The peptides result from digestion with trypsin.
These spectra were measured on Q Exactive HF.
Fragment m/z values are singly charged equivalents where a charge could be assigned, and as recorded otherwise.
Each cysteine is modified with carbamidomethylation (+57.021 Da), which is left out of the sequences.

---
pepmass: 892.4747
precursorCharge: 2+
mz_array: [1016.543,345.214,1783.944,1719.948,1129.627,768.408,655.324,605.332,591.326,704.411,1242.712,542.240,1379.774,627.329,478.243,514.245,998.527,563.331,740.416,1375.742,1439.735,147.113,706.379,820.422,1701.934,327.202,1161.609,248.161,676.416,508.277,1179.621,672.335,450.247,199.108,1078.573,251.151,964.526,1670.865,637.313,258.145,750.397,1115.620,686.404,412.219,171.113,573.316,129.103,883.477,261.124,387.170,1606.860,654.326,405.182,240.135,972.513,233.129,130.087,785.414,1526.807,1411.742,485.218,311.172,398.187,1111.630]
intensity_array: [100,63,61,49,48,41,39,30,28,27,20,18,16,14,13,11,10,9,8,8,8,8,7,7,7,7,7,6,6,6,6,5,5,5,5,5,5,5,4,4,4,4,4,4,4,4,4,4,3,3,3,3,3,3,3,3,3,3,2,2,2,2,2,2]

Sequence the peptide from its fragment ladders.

The neutral mass calculated from the precursor m/z 892.4747 and charge 2+ is 1782.935 Da.

Start at 19.018 (water plus a proton) and follow the y series from the C-terminus:
y1 147.113: +128.095 = K
y2 248.161: +101.048 = T
y3 345.214: +97.053 = P
y4 508.277: +163.063 = Y
y5 605.332: +97.055 = P
y6 706.379: +101.047 = T
y7 820.422: +114.043 = N
y9 1016.543: +196.121 = a gap (could be P + V, in either order)
y10 1129.627: +113.084 = L/I
y11 1242.712: +113.085 = L/I
y12 1379.774: +137.062 = H
y13 1526.807: +147.033 = M(+15.99)
y15 1670.865: +144.058 = a gap (could be G + S, in either order)
Gap between the last y ion and the whole peptide (MH+): 113.08 = L/I

b ions, from the N-terminus, starting at a proton (1.007):
b2 171.113: +170.106 = a gap (could be A + V, or G + L/I, in either order)
b3 258.145: +87.032 = S
b4 405.182: +147.037 = M(+15.99)
b5 542.240: +137.058 = H
b6 655.324: +113.084 = L/I
b7 768.408: +113.084 = L/I
b9 964.526: +196.118 = a gap (could be P + V, in either order)
b10 1078.573: +114.047 = N
b11 1179.621: +101.048 = T
b13 1439.735: +260.114 = a gap (could be L/I + M(+15.99), or P + Y, in either order)
Beyond the last b ion, up to the whole peptide (MH+, less water): 326.20 = an open gap

From b 171.113, y 1670.865 and the neutral mass: 57.03 = G

Putting the steps together: LGSM(+15.99)HLL[196.118 Da]NTPYPTK. This is not a full sequence. Each L may be isoleucine.

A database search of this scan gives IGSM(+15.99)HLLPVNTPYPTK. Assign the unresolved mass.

PV accounts for the 196.118 gap (calc. 196.121).
Calculated mass 1782.934 Da; observed 1782.935 Da.

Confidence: almost certain
Interpreted peaks: 147.11 = y1; 248.16 = y2; 345.21 = y3; 508.28 = y4; 605.33 = y5; 706.38 = y6; 820.42 = y7; 1016.54 = y9; 1129.63 = y10; 1242.71 = y11; 1379.77 = y12; 1526.81 = y13; 1670.87 = y15; 171.11 = b2; 258.15 = b3; 405.18 = b4; 542.24 = b5; 655.32 = b6; 768.41 = b7; 964.53 = b9; 1078.57 = b10; 1179.62 = b11; 1439.74 = b13; 129.10 = y1-H2O; 130.09 = y1-NH3; 327.20 = y3-H2O; 998.53 = y9-H2O; 1606.86 = y15-CH4SO; 240.14 = b3-H2O; 387.17 = b4-H2O; 478.24 = b5-CH4SO; 591.33 = b6-CH4SO; 637.31 = b6-H2O; 704.41 = b7-CH4SO; 750.40 = b7-H2O; 1115.62 = b11-CH4SO; 1161.61 = b11-H2O; 1375.74 = b13-CH4SO; 514.25 = a5; 627.33 = a6; 740.42 = a7; 1411.74 = a13; 883.48 = precursor-H2O^2; 1783.94 = precursor; 199.11 = internal TP; 233.13 = internal PY-CO; 251.15 = internal HL; 261.12 = internal PY; 311.17 = internal PVN; 398.19 = internal M(+15.99)HL; 412.22 = internal PVNT; 485.22 = internal SM(+15.99)HL; 672.34 = internal PVNTPY